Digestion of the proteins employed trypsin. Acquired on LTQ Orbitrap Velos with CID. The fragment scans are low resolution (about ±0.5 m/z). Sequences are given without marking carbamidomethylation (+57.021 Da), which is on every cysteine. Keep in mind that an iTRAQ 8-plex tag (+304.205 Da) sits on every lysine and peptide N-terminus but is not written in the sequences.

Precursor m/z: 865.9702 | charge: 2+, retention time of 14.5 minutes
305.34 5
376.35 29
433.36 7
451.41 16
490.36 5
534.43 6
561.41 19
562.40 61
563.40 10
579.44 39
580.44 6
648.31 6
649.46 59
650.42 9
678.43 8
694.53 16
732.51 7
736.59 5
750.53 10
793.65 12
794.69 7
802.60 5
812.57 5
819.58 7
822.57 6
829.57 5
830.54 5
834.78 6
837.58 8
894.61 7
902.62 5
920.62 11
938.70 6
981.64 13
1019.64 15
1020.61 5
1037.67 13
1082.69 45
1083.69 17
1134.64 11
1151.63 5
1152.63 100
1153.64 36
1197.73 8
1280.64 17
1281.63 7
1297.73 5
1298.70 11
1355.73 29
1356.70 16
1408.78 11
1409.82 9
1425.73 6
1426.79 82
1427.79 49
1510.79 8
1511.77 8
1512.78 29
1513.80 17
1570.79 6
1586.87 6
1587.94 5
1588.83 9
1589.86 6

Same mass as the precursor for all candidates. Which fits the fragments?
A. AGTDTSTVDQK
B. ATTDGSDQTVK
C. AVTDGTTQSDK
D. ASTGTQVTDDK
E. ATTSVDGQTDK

Choice A (AGTDTSTVDQK).

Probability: 99%
Fragment annotation: 376.35 [b1], 451.41 [y1], 534.43 [b3], 561.41 [y2-18], 562.40 [y2-17], 563.40 [y2-17 13C], 579.44 [y2], 580.44 [y2 13C], 649.46 [b4], 650.42 [b4 13C], 678.43 [y10^2+], 694.53 [y3], 732.51 [b5-18], 750.53 [b5], 793.65 [y4], 794.69 [y4 13C], 819.58 [b6-18], 837.58 [b6], 894.61 [y5], 920.62 [b7-18], 938.70 [b7], 981.64 [y6], 1019.64 [b8-18], 1037.67 [b8], 1082.69 [y7], 1083.69 [y7 13C], 1134.64 [b9-18], 1152.63 [b9], 1153.64 [b9 13C], 1197.73 [y8], 1280.64 [b10], 1281.63 [b10 13C], 1298.70 [y9], 1355.73 [y10], 1356.70 [y10 13C]